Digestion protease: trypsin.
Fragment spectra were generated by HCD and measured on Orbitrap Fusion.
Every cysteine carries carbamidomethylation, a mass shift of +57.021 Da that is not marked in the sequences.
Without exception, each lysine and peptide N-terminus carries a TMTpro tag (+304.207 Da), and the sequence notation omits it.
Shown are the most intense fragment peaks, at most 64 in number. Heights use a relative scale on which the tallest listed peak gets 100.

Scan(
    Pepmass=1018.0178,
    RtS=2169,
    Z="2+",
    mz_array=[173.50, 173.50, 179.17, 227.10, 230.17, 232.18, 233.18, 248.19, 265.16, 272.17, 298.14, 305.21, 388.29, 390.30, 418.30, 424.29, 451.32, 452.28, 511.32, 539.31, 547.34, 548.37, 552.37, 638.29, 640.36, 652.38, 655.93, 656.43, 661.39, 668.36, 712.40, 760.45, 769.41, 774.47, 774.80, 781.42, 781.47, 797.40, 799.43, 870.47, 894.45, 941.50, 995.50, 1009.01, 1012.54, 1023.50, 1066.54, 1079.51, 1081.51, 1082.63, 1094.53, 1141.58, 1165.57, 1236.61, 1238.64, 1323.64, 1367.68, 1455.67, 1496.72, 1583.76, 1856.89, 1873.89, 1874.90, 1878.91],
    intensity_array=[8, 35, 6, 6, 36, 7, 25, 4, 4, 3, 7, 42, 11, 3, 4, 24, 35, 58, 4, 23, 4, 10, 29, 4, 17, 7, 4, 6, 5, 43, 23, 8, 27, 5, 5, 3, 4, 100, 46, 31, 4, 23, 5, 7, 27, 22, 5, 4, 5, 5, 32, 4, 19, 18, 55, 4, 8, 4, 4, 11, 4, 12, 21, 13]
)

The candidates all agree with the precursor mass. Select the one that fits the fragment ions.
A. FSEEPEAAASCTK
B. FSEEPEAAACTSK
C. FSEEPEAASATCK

A
Matching the b and y ions to the spectrum gives 22 for A, 19 for B and 19 for C.

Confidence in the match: high
Peak annotations: int EP at 227.10, int PEA at 298.14, intact tag at 305.21, a1 at 424.29, y1 at 451.32, b1 at 452.28, a2 at 511.32, b2 at 539.31, y2 at 552.37, a3 at 640.36, b3 at 668.36, y3 at 712.40, a4 at 769.41, y4-18 at 781.42, b4 at 797.40, y4 at 799.43, y5 at 870.47, b5 at 894.45, y6 at 941.50, a6 at 995.50, p-18^2 at 1009.01, y7 at 1012.54, b6 at 1023.50, a7 at 1066.54, b7 at 1094.53, y8 at 1141.58, b8 at 1165.57, b9 at 1236.61, y9 at 1238.64, b10 at 1323.64, y10 at 1367.68, y11 at 1496.72, y12 at 1583.76